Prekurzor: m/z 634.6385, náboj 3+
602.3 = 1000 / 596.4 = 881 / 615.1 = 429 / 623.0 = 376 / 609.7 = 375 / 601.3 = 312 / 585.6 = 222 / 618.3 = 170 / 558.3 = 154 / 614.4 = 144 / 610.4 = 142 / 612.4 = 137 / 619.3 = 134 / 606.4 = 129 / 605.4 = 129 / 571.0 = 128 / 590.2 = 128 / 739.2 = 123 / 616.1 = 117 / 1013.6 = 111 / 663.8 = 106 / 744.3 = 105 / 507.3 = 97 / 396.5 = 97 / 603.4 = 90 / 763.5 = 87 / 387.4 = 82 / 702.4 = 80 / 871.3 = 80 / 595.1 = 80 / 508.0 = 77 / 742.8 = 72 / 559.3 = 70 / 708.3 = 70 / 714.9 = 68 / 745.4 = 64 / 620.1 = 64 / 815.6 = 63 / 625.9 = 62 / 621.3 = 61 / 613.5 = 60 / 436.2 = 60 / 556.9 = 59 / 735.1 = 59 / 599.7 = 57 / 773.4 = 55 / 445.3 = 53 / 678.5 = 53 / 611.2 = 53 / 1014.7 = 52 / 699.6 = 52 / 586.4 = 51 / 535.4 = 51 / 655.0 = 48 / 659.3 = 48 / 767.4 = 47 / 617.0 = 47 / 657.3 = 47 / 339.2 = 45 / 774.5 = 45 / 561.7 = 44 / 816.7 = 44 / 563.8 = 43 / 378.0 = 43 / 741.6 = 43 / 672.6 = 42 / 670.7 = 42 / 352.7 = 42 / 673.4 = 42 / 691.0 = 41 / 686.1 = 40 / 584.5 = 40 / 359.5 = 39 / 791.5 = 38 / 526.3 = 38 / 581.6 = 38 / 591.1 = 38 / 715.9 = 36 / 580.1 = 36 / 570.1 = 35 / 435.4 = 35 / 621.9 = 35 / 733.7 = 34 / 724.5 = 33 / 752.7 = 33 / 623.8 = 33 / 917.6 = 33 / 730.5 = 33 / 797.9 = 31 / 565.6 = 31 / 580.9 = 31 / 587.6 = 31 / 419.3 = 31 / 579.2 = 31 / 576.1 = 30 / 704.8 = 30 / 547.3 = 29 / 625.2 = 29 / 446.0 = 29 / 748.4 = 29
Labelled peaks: 558.3 (y5) | 657.3 (y6) | 744.3 (y7) | 1013.6 (y10) | 507.3 (y10^2+) | 623.0 (b12^2+) | 791.5 (b8-H3PO4) | 396.5 (b8-H3PO4^2+) | 614.4 (b12-H2O^2+) | 663.8 (b13-H2O^2+) | 659.3 (b14-H3PO4^2+) | 763.5 (b15-H2O^2+) | 602.3 (p-H3PO4^3+) | 559.3 (y5 iso1) | 745.4 (y7 iso1) | 1014.7 (y10 iso1)
Possible peptides:
1. RISGNHGS(ph)PTASVAQSPR 55%
2. RIS(ph)GNHGSPTASVAQSPR 45%
Too few site-determining ions to place the modification firmly.
Observed mass: 1900.894 Da

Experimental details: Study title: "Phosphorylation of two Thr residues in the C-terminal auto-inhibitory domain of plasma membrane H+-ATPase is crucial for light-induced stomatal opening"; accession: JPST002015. The sample was sourced from Arabidopsis thaliana. The study asks how blue light activates the plasma membrane H+-ATPase in Arabidopsis guard cells. Guard cell protoplasts pre-illuminated with red light were given a blue light pulse and sampled before and at timepoints after the pulse for phosphoproteome analysis. Site-directed mutants of AHA1 phosphosites were used to test function. Experimental condition: material: guard cell protoplasts; extract: phosphopeptides (HAMMOC enrichment). Proteolysis was carried out with trypsin. Tandem mass spectra were obtained on LTQ Orbitrap. Fragment m/z values are accurate only to about 0.5.